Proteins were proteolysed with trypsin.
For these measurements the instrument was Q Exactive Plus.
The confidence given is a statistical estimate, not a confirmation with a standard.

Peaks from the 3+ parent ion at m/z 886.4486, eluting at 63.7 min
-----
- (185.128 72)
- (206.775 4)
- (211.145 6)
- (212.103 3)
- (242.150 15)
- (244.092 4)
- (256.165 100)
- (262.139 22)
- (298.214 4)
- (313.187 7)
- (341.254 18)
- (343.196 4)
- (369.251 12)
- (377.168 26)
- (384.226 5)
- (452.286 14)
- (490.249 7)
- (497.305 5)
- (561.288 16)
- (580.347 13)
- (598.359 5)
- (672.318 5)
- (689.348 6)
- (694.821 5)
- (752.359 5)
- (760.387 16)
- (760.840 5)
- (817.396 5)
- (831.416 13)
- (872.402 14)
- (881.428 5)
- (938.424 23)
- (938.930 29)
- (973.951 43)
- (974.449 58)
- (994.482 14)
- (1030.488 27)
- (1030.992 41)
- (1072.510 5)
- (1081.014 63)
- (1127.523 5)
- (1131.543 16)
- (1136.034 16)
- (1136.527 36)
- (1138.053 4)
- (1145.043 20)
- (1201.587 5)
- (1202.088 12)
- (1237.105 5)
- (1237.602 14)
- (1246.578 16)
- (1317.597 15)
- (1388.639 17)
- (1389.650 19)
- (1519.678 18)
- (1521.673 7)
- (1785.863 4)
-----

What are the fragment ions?
* 262.139 = y2 +DK
* 377.168 = y3 +D
* 490.249 = y4 +I
* 561.288 = y5 +A
* 689.348 = y6 +Q
* 760.387 = y7 +A
* 831.416 = y8 +A
* 994.482 = y9 +Y
* 1131.543 = y10 +H
* 1246.578 = y11 +D
* 1317.597 = y12 +A
* 1388.639 = y13 +A
* 694.821 = y13^2+
* 1519.678 = y14 +M
* 938.424 = y17^2+ +DQL
* 973.951 = y18^2+ +A
* 1030.488 = y19^2+ +L
* 1081.014 = y20^2+ +T
* 1145.043 = y21^2+ +Q
* 1201.587 = y22^2+ +L
* 1237.105 = y23^2+ +A
* 185.128 = b2 +IA
* 256.165 = b3 +A
* 369.251 = b4 +L
* 497.305 = b5 +Q
* 598.359 = b6 +T
* 672.318 = y6-17
* 872.402 = y16-17^2+
* 1072.510 = y20-17^2+
* 1136.034 = y21-18^2+
* 1136.527 = y21-17^2+
* 580.347 = b6-18
* 341.254 = a4
* 242.150 = LQ internal
* 244.092 = DQ internal
* 313.187 = ALQ internal
* 343.196 = LQT internal
* 384.226 = AALQ internal
* 938.930 = y17^2+ isotope
* 974.449 = y18^2+ isotope
* 1030.992 = y19^2+ isotope
* 1202.088 = y22^2+ isotope
* 1237.602 = y23^2+ isotope
* 1389.650 = y13 isotope

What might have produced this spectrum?
IAALQTLADQLMAADHYAAQAIDDK
Posterior probability: 0.99

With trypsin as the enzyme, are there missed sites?
Zero missed sites.

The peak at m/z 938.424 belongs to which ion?
The identity of the m/z 938.424 peak is y17^2+: the last 17 residues (DQLMAADHYAAQAIDDK), charge 2+.

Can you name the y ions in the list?
y2, y3, y4, y5, y6, y7, y8, y9, y10, y11, y12, y13, y14, y17, y18, y19, y20, y21, y22 and y23.